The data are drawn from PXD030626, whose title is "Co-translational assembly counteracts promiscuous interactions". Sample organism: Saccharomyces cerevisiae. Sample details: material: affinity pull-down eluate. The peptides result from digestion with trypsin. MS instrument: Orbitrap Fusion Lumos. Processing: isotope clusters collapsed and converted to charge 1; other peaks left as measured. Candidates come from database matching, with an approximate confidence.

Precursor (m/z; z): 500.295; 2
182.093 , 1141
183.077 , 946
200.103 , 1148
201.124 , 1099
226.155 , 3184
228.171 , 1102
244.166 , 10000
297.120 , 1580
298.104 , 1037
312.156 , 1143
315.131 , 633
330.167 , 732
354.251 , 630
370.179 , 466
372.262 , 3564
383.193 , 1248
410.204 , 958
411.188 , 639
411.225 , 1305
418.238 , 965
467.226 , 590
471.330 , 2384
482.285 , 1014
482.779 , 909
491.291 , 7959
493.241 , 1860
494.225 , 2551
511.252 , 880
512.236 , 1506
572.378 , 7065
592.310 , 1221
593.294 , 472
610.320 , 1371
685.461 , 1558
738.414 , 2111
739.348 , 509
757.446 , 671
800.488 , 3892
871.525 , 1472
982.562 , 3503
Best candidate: QADLTVKPK
Chance of being right: 99%
Mods: none | Molecular formula: C44H78N12O14 | Calculated monoisotopic mass: 998.5760 Da | Backbone bonds with an ion: 7 of 8 | Measured neutral mass: 998.575 Da | Cleavage: one end was not made by the enzyme
Peak annotations: b2-H2O at 182.093; b2-NH3 at 183.077; b2 at 200.103; int TV at 201.124; y2-H2O at 226.155; int VK at 228.171; y2 at 244.166; b3-H2O at 297.120; b3-NH3 at 298.104; int DLT-H2O at 312.156; b3 at 315.131; int DLT at 330.167; y3-H2O at 354.251; y3 at 372.262; b4-H2O at 410.204; b4-NH3 at 411.188; b8-H2O^2+ at 418.238; y4 at 471.330; parent-H2O^2+ at 491.291; b5-H2O at 511.252; b5-NH3 at 512.236; y5 at 572.378; b6-H2O at 610.320; y6 at 685.461; b7-H2O at 738.414; y7 at 800.488; y8 at 871.525